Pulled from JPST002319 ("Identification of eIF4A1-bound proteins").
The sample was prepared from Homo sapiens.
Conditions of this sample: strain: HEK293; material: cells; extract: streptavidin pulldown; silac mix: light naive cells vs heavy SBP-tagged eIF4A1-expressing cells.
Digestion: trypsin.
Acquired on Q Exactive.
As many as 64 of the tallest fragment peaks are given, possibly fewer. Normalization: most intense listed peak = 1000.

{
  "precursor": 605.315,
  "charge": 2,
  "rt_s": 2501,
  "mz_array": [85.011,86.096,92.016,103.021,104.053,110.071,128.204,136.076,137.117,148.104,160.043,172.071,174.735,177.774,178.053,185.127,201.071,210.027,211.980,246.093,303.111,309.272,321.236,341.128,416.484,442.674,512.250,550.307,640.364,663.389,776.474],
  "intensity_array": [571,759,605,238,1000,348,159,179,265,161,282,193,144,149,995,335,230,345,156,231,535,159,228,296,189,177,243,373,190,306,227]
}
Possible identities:
  MNGMLLNDR[+10.0083]K[+8.0142] (high, 99%)
Elemental formula: C36[13C]12H86N10[15N]6O15S2
Calculated monoisotopic mass: 1208.6125 Da
Bonds covered: 6 of 9
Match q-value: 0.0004
Peaks accounted for: y2+ at 321.236, y4+ at 550.307, y5+ at 663.389, y6+ at 776.474, b2+ at 246.093, b3+ at 303.111, y1-H2O+ at 137.117, immonium L/I at 86.096, immonium M at 104.053